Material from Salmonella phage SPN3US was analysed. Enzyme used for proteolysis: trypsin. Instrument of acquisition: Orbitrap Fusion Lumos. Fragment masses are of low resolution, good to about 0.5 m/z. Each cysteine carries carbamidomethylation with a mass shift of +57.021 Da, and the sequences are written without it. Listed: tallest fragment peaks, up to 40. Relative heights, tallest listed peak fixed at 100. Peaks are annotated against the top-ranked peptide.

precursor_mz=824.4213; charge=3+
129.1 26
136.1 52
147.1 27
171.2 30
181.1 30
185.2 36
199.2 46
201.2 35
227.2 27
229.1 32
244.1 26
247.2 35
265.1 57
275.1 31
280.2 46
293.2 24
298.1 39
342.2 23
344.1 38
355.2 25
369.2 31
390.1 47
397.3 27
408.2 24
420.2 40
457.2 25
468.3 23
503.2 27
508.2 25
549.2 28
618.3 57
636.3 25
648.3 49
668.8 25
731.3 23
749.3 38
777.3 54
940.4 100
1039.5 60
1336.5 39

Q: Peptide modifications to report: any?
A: No, there is none to report.

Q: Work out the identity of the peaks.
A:
y(1) 147.1
y(4) 420.2
y(5) 549.2
y(6) 648.3
y(7) 777.3
y(8) 940.4
y(9) 1039.5
y(12) 1336.5
y(12)(2+) 668.8
b(2) 293.2
b(3) 408.2
b(5) 636.3
b(6) 749.3
y(1)-H2O 129.1
b(4)-H2O 503.2
b(6)-H2O 731.3
a(2) 265.1
imm. Y 136.1

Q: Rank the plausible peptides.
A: EYDLDLITTAPTVVYEVETTAK
Probability correct: 99%
Alternatives: n/a

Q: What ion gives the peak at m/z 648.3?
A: Peak m/z 648.3 -> y(6): the last 6 residues (VETTAK), charge 1+.